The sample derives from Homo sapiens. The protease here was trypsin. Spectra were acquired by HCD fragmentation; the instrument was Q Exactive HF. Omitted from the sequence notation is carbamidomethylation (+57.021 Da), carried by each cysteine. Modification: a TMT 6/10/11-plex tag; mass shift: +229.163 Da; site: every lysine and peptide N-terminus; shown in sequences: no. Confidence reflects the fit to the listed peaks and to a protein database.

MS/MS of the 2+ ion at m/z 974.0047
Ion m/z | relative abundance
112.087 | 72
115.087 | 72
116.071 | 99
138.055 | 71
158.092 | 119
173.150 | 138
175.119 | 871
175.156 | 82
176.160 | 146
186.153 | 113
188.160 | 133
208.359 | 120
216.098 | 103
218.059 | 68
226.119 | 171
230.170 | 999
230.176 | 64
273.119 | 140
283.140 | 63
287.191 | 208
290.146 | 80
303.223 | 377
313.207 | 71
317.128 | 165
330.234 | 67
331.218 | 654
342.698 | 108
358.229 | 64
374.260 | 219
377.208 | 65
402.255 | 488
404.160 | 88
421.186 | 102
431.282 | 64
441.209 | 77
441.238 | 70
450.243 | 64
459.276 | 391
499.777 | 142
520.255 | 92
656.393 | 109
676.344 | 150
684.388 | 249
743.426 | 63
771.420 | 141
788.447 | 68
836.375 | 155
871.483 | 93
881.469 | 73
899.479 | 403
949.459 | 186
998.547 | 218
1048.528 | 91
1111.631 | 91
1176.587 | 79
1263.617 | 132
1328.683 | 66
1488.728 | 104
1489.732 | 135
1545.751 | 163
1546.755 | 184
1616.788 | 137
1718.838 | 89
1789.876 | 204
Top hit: TAGPQSQVLCGVVMDR (99%)
Modifications: only the fixed ones; Monoisotopic mass: 1945.9917 Da; Matched intensity: 79%; Backbone bonds with an ion: 14 of 15; Residues whose order the peaks leave open: P4-Q5
Fragment annotation:
imm(R-NH3): 112.09
y1-NH3: 158.09
y1: 175.12
internal QS: 216.10
internal CG: 218.06
internal PQ: 226.12
cleaved tag: 230.17
y2-NH3: 273.12
internal GPQ: 283.14
y2: 290.15
a1: 303.22
internal CGV: 317.13
b1: 331.22
a2: 374.26
b2: 402.26
y3-NH3: 404.16
y3: 421.19
a3: 431.28
internal PQSQ: 441.21
b3: 459.28
y4: 520.26
a5: 656.39
y6: 676.34
b5: 684.39
a6: 743.43
b6: 771.42
y7: 836.38
a7: 871.48
b7-H2O: 881.47
b7: 899.48
y8: 949.46
b8: 998.55
y9: 1048.53
b9: 1111.63
y10: 1176.59
y11: 1263.62
b11: 1328.68
y13: 1488.73
y13 13C: 1489.73
y14: 1545.75
y14 13C: 1546.76
y15: 1616.79